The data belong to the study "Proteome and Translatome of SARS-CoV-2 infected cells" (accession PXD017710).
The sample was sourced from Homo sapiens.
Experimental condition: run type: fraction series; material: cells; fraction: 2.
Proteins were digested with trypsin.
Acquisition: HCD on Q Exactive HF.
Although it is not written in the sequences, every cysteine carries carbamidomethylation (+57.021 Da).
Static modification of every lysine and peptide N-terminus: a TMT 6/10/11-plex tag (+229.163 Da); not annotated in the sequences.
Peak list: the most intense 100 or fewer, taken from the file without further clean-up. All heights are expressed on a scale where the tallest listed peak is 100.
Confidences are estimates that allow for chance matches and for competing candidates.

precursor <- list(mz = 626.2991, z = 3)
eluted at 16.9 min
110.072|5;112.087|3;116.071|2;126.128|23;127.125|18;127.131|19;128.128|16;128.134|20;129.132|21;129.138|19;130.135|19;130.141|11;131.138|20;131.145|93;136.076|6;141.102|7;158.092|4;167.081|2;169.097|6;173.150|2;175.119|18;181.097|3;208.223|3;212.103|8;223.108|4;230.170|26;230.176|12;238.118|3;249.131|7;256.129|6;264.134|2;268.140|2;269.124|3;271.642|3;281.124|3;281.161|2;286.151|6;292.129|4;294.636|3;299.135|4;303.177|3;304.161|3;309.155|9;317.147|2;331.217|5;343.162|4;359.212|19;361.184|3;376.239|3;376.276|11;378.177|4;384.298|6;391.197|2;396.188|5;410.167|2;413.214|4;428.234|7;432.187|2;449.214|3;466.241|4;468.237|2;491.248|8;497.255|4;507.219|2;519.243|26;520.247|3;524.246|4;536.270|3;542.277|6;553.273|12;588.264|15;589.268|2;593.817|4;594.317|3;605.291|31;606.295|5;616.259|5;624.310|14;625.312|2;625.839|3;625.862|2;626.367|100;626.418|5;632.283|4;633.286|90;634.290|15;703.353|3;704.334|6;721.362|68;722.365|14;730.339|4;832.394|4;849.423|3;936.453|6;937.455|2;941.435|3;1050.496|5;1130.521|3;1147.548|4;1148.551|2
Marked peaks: 175.119: y1 | 303.177: y2 | 466.241: y3 | 553.273: y4 | 624.310: y5 | 721.362: y6 | 361.184: y6++ | 849.423: y7 | 936.453: y8 | 1050.496: y9 | 1147.548: y10 | 359.212: b1 | 519.243: b2 | 633.286: b3 | 730.339: b4 | 941.435: b6 | 158.092: y1-NH3 | 286.151: y2-NH3 | 449.214: y3-NH3 | 703.353: y6-H2O | 704.334: y6-NH3 | 832.394: y7-NH3 | 1130.521: y10-NH3 | 616.259: b3-NH3 | 331.217: a1 | 491.248: a2 | 605.291: a3 | 141.102: internal PA-CO | 169.097: internal PA | 212.103: internal NP | 238.118: internal PAS-H2O | 256.129: internal PAS | 264.134: internal YQ-CO | 281.124: internal PNS-H2O | 292.129: internal YQ | 299.135: internal PNS | 309.155: internal NPP | 396.188: internal PPNS | 524.246: internal PPNSQ | 112.087: imm R-NH3 | 136.076: imm Y | 230.170: intact tag | 126.128: tag reporter | 127.125: tag reporter | 127.131: tag reporter | 128.128: tag reporter | 128.134: tag reporter | 129.132: tag reporter | 129.138: tag reporter | 130.135: tag reporter | 130.141: tag reporter | 131.138: tag reporter | 131.145: tag reporter | 520.247: b2 13C | 606.295: a3 13C | 625.312: y5 13C | 634.290: b3 13C | 722.365: y6 13C | 937.455: y8 13C | 1148.551: y10 13C
Putative peptide: ECNPPNSQPASYQR
Match confidence: 0.99
Mass error: +1.0 ppm | Share of listed intensity explained: 75% | Backbone bonds with an ion: 13 of 13 | Taxon: Homo sapiens | Measured neutral mass: 1875.875 Da | Order taken from the database: none